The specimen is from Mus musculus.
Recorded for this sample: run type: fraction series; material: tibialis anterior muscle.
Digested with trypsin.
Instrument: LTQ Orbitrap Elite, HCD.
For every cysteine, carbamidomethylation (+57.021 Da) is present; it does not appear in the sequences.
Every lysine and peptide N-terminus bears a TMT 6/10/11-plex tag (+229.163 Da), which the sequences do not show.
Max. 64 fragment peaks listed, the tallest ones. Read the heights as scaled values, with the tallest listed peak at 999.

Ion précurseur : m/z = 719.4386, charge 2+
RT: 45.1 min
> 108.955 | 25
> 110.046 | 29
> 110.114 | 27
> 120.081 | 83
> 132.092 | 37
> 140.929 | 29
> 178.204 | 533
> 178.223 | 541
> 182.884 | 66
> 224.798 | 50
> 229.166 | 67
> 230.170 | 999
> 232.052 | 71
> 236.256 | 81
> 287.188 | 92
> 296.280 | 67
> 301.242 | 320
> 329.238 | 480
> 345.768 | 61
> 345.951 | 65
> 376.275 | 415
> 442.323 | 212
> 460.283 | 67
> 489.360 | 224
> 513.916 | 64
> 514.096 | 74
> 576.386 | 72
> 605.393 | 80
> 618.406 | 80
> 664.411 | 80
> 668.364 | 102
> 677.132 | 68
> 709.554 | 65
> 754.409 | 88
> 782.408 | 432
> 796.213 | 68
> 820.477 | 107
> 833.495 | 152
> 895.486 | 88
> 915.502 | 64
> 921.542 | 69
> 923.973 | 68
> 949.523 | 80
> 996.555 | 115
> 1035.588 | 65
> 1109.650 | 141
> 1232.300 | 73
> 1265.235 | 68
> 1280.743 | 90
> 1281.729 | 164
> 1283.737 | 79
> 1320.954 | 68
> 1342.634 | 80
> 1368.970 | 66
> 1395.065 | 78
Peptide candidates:
#1 VIYSQELK [firm, 99%]
Formula: C61[13C]8H114N12[15N]2O18
Monoisotopic mass: 1436.8645 Da
Precursor mass error: -1.3 ppm
Intensity explained: 45%
Order taken from the database: S4-Q5
Peak annotations: 230.170 tag ion, 301.242 a1, 329.238 b1, 376.275 y1, 442.323 b2, 489.360 y2, 605.393 b3, 618.406 y3, 820.477 b5, 833.495 y5, 949.523 b6, 996.555 y6, 1109.650 y7